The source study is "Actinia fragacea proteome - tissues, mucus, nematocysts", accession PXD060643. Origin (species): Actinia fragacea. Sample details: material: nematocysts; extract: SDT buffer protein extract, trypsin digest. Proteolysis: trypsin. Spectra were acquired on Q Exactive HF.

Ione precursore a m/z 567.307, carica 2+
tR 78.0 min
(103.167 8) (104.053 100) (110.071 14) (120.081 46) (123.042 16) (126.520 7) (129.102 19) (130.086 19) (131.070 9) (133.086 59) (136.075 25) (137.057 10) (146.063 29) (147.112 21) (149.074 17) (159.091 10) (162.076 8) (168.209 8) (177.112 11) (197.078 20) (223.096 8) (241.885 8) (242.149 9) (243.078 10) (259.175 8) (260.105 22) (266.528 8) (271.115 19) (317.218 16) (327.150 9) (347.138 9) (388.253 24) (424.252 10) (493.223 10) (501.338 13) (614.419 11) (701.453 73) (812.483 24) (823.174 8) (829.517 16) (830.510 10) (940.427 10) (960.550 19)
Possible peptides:
- [Acetyl]-MMQSLLAGLK, probability 99%
Modified residues: acetylation on the N-terminus | Elemental formula: C49H88N12O14S2 | Bond coverage: 8 of 9 | Protein: Serine/threonine-protein kinase TOR (LOC116299226, A0A6P8IDR4) | Position in protein: 1-10
Explained peaks:
m/z 147.112: y1+
m/z 317.218: y3+
m/z 388.253: y4+
m/z 501.338: y5+
m/z 614.419: y6+
m/z 701.453: y7+
m/z 829.517: y8+
m/z 960.550: y9+
m/z 129.102: y1-H2O+
m/z 130.086: y1-NH3+
m/z 812.483: y8-NH3+
m/z 146.063: a1+
m/z 242.149: int. LAG
m/z 260.105: int. MQ
m/z 347.138: int. MQS
m/z 104.053: imm(M)